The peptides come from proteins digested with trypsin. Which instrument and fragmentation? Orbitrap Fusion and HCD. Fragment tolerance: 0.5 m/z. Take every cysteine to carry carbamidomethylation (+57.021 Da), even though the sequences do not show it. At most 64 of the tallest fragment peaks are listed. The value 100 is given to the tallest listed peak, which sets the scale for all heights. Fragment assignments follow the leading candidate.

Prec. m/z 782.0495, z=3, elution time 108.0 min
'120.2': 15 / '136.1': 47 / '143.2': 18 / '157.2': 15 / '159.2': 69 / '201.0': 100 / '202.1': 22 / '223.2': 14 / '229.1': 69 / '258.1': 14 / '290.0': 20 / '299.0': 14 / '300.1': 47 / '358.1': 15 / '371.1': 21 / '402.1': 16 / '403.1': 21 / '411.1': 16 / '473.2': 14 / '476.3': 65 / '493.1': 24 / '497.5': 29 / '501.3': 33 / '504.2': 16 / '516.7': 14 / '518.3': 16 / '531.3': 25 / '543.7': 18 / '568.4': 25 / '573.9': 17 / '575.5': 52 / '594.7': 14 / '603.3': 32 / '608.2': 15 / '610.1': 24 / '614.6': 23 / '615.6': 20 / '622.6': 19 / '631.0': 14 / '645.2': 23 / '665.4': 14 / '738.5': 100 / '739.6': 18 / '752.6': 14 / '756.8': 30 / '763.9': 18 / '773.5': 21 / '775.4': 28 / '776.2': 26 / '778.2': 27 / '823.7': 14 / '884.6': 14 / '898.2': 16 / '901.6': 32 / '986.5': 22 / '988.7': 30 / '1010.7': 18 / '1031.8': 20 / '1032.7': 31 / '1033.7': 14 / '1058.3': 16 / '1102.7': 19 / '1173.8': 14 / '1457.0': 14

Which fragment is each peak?
476.3: y_4
575.5: y_5
738.5: y_6
901.6: y_7
988.7: y_8
1102.7: y_9
1173.8: y_10
1457.0: y_13
229.1: b_2
300.1: b_3
371.1: b_4
157.2: y_1-18
884.6: y_7-17
201.0: a_2
776.2: parent-18^3
136.1: immonium Y
739.6: y_6 13C

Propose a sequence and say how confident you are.
DIAADLCEIGLANSYYVGLMR (very strong, 99%)

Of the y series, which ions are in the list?
y4, y5, y6, y7, y8, y9, y10 and y13.

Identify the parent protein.
Iron ABC transporter substrate-binding protein (BK022_05470, A0A1S1PBS0), residues 206 to 226 (not unique: other genes encoding it, 1).

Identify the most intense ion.
m/z 201.0 is a_2: the first 2 residues (DI), charge 1+, minus CO.

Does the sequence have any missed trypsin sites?
None were missed.